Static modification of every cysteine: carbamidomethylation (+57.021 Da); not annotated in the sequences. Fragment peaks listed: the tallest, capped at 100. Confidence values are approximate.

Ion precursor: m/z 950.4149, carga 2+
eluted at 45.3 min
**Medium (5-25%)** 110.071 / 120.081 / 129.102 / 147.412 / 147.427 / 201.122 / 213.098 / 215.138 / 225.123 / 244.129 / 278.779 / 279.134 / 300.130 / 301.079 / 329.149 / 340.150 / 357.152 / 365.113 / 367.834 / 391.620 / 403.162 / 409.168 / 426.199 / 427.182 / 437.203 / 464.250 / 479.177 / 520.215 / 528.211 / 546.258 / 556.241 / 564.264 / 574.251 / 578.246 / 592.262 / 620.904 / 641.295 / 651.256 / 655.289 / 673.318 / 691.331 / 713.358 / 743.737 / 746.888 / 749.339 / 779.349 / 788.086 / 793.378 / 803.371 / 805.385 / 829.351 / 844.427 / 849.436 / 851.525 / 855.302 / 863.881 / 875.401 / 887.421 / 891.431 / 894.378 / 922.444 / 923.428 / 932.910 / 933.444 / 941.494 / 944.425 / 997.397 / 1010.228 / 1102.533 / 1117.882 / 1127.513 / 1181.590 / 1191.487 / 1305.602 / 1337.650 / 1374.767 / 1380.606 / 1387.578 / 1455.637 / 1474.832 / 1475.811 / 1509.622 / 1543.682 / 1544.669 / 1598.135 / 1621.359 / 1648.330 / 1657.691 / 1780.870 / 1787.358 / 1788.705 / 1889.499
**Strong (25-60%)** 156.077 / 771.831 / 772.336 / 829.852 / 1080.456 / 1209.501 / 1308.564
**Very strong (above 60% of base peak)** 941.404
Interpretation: ELDSFVEWDKMYGSGH
Confidence: 99%
Competing matches: none found
Elemental formula: C85H118N20O28S | Bonds covered: 14 of 15 | Observed mass: 1898.815 Da | Order not shown by the fragments: E1-L2
What each peak is:
imm H: 110.071
imm F: 120.081
y1: 156.077
y2: 213.098
a2: 215.138
b2-H2O: 225.123
internal DK: 244.129
y3: 300.130
b3-H2O: 340.150
y4: 357.152
b4-H2O: 427.182
y5: 520.215
a5: 564.264
b5-H2O: 574.251
b5: 592.262
y6: 651.256
b6-H2O: 673.318
b6: 691.331
y13²⁺: 771.831
b12²⁺: 772.336
y7: 779.349
y14²⁺: 829.351
y14²⁺ iso1: 829.852
b15-H2O²⁺: 863.881
y8: 894.378
p-H2O²⁺: 941.404
y9: 1080.456
y10-H2O: 1191.487
y10: 1209.501
y11: 1308.564
b11: 1380.606
y12: 1455.637
b12: 1543.682
y14: 1657.691

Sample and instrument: Sample conditions: run type: standard. The spectra were recorded with HCD fragmentation. No biological sample was used; the peptides were synthesised.